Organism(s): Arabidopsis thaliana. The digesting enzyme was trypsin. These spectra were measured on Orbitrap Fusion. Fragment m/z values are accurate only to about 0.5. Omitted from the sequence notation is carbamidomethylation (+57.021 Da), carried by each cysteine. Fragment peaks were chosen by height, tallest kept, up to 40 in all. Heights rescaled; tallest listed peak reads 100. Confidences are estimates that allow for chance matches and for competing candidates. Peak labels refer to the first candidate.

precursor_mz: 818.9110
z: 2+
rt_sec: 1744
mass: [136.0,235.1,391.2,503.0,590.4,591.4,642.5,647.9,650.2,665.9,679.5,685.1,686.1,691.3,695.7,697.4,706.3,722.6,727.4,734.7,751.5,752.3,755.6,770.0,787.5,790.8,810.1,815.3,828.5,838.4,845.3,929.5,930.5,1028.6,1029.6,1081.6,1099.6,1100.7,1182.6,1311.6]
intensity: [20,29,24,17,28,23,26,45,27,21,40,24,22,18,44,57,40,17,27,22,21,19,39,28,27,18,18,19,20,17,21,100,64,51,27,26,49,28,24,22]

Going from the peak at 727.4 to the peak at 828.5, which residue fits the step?
A difference of 101.1 is observed; it matches threonine (T), residue mass 101.0.

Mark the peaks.
y8 at 929.5 | y8 13C at 930.5 | y9 at 1028.6 | y10 at 1099.6 | a2 at 235.1 | y10 13C at 1100.7 | y5 at 590.4 | y9 13C at 1029.6 | y6 at 727.4 | y10-H2O at 1081.6 | b3 at 391.2 | y7 at 828.5 | b6-NH3 at 691.3 | precursor-H2O++ at 810.1

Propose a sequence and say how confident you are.
YVQM[Oxidation]AVTTHSTNLR, probability 0.99

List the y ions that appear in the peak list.
y5, y6, y7, y8, y9 and y10.

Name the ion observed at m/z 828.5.
The ion y7 accounts for m/z 828.5: the last 7 residues (THSTNLR), charge 1+.

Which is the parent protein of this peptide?
At3g27180 (At3g27180, B3DNP3), residues 166 to 179; the same sequence is also encoded elsewhere (other genes: 1).